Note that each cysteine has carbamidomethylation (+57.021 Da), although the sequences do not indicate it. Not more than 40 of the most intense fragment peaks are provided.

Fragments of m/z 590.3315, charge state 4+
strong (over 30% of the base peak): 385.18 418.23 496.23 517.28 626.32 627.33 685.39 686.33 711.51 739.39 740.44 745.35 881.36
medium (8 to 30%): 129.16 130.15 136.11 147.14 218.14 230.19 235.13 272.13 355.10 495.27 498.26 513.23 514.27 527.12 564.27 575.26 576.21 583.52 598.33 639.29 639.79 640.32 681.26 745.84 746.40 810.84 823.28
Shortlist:
1) KLGVDLIIQTPHQDDPAVSIAK [0.90]
Modifications: none
Elemental formula: C105H176N28O33
Precursor mass error: +0.6 ppm
Share of listed intensity explained: 43%
Cleavages seen: 9 of 21
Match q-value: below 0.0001
Protein's organism: Trichodesmium erythraeum
Measured neutral mass: 2357.297 Da
Fragment annotation: y1 at 147.14; y2 at 218.14; y4 at 418.23; b5-H2O at 495.27; b5-NH3 at 496.23; b5 at 513.23; y5 at 517.28; a6 at 598.33; b6 at 626.32; y12²⁺ at 639.79; y7 at 685.39; b7 at 739.39; b7 isotope at 740.44; y15²⁺ at 810.84

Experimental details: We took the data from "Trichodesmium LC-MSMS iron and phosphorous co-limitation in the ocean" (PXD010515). This one is from Trichodesmium erythraeum IMS101. Conditions of this sample: strain: IMS101. The peptides result from digestion with trypsin. Measured on Orbitrap Fusion. Fragment m/z values are accurate only to about 0.5.